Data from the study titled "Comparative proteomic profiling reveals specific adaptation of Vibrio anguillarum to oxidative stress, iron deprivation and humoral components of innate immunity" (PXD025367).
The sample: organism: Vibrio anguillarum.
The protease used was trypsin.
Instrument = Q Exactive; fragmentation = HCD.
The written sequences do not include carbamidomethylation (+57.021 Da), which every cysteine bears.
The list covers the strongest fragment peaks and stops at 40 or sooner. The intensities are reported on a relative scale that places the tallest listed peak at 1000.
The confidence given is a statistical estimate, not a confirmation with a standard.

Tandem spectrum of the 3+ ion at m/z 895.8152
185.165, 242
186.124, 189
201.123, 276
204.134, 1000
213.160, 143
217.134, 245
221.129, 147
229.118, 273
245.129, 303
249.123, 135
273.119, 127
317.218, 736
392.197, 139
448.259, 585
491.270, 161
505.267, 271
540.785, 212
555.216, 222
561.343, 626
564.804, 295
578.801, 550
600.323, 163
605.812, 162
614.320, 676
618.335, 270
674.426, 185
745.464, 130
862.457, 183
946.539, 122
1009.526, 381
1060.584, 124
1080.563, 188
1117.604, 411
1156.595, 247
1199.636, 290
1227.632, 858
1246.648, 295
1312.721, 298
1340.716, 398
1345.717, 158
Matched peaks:
ion	m/z
y2 +GK	204.134
y3 +L	317.218
y4 +M	448.259
y5 +L	561.343
y6 +I	674.426
y7 +A	745.464
y9 +SN	946.539
y10 +N	1060.584
y11 +G	1117.604
y12 +E	1246.648
y13 +V	1345.717
b2 +FT	249.123
b5 +VNR	618.335
b7 +PF	862.457
b8 +F	1009.526
b8²⁺	505.267
b9 +F	1156.595
b9²⁺	578.801
b10 +A	1227.632
b10²⁺	614.320
b11 +I	1340.716
y2-H2O	186.124
b5-H2O	600.323
b10-NH3²⁺	605.812
a2	221.129
a10	1199.636
a11	1312.721
internal-IV-CO	185.165
internal-TV	201.123
internal-IV	213.160
internal-PF-CO	217.134
internal-VE	229.118
internal-PF	245.129
internal-SNA	273.119
internal-PFF	392.197
Peptide call: FTVNRPFFFAIVEGNSNAILMLGK
Chance of being right: 0.99
Modifications: none; Molecular formula: C126H193N31O32S; Explained intensity: 91%; Neutral mass: 2684.424 Da